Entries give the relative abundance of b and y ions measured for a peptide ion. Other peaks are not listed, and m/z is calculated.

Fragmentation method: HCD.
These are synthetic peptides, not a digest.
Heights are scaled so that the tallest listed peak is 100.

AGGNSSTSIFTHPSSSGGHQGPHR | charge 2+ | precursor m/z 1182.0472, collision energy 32
175.119	12	y1
466.252	8	y4
594.311	4	y5
662.274	6	b8
721.338	4	y14 2+
731.370	4	y6
788.391	3	y7
794.872	4	y15 2+
845.413	3	y8
894.930	4	y17 2+
932.445	5	y9
945.454	5	y18 2+
1019.477	6	y10
1106.509	6	y11
1118.018	4	y22 2+
1160.533	27	b12
1203.561	100	y12
1340.620	23	y13
1441.668	16	y14
1588.736	16	y15

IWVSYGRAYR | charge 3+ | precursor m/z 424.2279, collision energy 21
175.119	1	y1
300.171	11	b2
311.675	1	y5 2+
338.182	1	y2
393.206	1	y6 2+
399.239	1	b3
409.219	1	y3
436.722	14	y7 2+
486.257	100	y8 2+
579.296	50	y9 2+
872.437	1	y7

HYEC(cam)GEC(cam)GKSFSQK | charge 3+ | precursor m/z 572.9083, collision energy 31
147.113	65	y1
275.171	11	y2
301.130	86	b2
362.203	23	y3
388.637	8	b6 2+
391.214	9	y7 2+
430.172	20	b3
471.229	51	y8 2+
509.272	17	y4
564.261	37	y10 2+
590.203	24	b4
596.304	64	y5
604.727	17	b10 2+
644.276	43	y11 2+
647.224	40	b5
678.261	15	b11 2+
708.798	89	y12 2+
721.777	20	b12 2+
724.399	9	y6
776.267	69	b6
781.420	38	y7
785.806	18	b13 2+
790.329	100	y13 2+
936.297	22	b7
941.451	28	y8
993.319	25	b8
1127.515	10	y10
1287.546	9	y11

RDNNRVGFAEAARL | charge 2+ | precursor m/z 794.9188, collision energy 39
132.102	7	y1
272.135	72	b2
288.203	13	y2
359.240	9	y3
386.178	15	b3
430.277	62	y4
500.221	25	b4
580.284	37	b10 2+
615.802	19	b11 2+
630.357	13	y6
651.321	34	b12 2+
659.355	69	y12 2+
716.868	19	y13 2+
729.371	100	b13 2+
834.447	53	y8
933.515	39	y9
1301.635	23	b12

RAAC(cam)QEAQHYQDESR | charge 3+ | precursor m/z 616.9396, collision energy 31
175.119	7	y1
228.146	2	b2
230.110	1	b4 2+
262.151	50	y2
299.183	4	b3
358.661	22	b6 2+
391.194	31	y3
394.179	13	b7 2+
399.175	1	y6 2+
459.213	10	b4
467.704	56	y7 2+
506.221	17	y4
526.738	67	b9 2+
531.734	4	y8 2+
567.252	15	y9 2+
587.272	16	b5
608.270	28	b10 2+
634.279	54	y5
672.299	14	b11 2+
716.314	35	b6
729.813	42	b12 2+
787.352	34	b7
794.334	38	b13 2+
797.342	100	y6
811.337	2	y13 2+
837.850	4	b14 2+
846.855	9	y14 2+
915.410	80	b8
934.401	46	y7
1052.469	7	b9
1062.460	11	y8
1133.497	5	y9

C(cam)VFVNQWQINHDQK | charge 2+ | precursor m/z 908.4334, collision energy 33
260.106	100	b2
275.171	19	y2
407.175	73	b3
527.257	23	y4
641.300	38	y5
754.384	17	y6
778.884	11	y12 2+
835.381	10	b13 2+
882.443	16	y7
1068.522	36	y8
1310.624	43	y10
1409.692	16	y11
1556.760	13	y12

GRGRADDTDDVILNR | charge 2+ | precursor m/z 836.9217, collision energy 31
175.119	33	y1
214.130	7	b2
364.675	5	b7 2+
427.252	11	b4
515.330	11	y4
530.226	11	b10 2+
613.316	89	b6
614.398	81	y5
701.850	7	y12 2+
728.343	50	b7
729.425	100	y6
749.866	19	b14 2+
844.452	8	y7
944.418	53	b9
945.500	64	y8
1059.445	31	b10
1060.527	85	y9
1246.591	13	y11
1498.724	10	b14

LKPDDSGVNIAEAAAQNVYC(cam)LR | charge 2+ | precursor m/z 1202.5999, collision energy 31
175.119	17	y1
242.186	14	b2
448.234	14	y3
569.293	10	b5
611.297	20	y4
710.365	9	y5
824.408	18	y6
952.467	33	y7
1023.504	44	y8
1039.542	16	b10
1082.010	62	y20 2+
1094.541	44	y9
1146.058	17	y21 2+
1165.578	56	y10
1239.622	8	b12
1294.621	43	y11
1365.658	100	y12
1478.742	25	y13
1592.785	63	y14
1748.875	10	y16
1835.907	17	y17
1950.934	11	y18

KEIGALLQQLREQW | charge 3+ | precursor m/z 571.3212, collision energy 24
205.097	37	y1
258.145	2	b2
306.689	2	b6 2+
333.156	3	y2
363.231	18	b7 2+
366.195	2	y5 2+
371.229	6	b3
427.261	12	b8 2+
428.250	1	b4
430.225	5	y6 2+
462.198	2	y3
491.290	14	b9 2+
494.254	11	y7 2+
499.287	16	b5
547.832	4	b10 2+
550.796	5	y8 2+
607.338	1	y9 2+
612.372	78	b6
618.299	24	y4
625.883	16	b11 2+
690.404	19	b12 2+
725.456	38	b7
727.909	1	y12 2+
731.383	29	y5
754.433	100	b13 2+
853.514	10	b8
859.442	38	y6
981.573	7	b9
987.501	14	y7